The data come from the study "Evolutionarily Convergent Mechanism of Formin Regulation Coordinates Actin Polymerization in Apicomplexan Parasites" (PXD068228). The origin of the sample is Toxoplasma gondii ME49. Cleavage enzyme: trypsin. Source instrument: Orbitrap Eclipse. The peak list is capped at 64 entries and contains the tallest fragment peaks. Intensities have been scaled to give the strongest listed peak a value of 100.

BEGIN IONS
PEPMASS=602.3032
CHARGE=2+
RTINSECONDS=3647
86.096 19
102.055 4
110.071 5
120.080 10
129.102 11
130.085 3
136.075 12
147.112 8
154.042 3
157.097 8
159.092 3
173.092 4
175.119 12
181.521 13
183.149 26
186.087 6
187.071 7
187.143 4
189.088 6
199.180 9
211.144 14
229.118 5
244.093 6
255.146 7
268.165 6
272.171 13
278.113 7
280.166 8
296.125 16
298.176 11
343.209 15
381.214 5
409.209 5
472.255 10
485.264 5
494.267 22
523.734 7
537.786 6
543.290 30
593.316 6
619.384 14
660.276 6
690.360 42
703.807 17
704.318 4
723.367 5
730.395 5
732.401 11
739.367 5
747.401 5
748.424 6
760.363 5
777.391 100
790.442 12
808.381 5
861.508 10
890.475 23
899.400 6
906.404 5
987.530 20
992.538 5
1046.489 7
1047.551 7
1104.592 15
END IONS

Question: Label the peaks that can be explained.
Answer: 175.119 = y(1)+ +R, 272.171 = y(2)+ +P, 343.209 = y(3)+ +A, 472.255 = y(4)+ +E, 543.290 = y(5)+ +A, 690.360 = y(6)+ +F, 777.391 = y(7)+ +S, 890.475 = y(8)+ +L, 987.530 = y(9)+ +P, 494.267 = y(9)++, 537.786 = y(10)++ +S, 255.146 = y(2)-NH3+, 760.363 = y(7)-NH3+, 485.264 = y(9)-H2O++, 296.125 = b(3)-H2O+, 409.209 = b(4)-H2O+, 102.055 = a(1)+, 189.088 = a(2)+, 183.149 = int. PL-CO, 211.144 = int. PL, 280.166 = int. SPL-H2O, 298.176 = int. SPL, 86.096 = imm(L/I), 120.080 = imm(F)

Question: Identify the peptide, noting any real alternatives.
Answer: ESPLSFAEAPR
Assignment confidence: 0.99
Runners-up: none

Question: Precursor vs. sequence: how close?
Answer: Since the calculated m/z is 602.3039, the error works out to -1.1 ppm.

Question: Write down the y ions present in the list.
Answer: y1, y2, y3, y4, y5, y6, y7, y8, y9 and y10.

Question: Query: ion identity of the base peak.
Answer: m/z 777.391 is assigned as y(7)+, that is, the last 7 residues (SFAEAPR), charge 1+.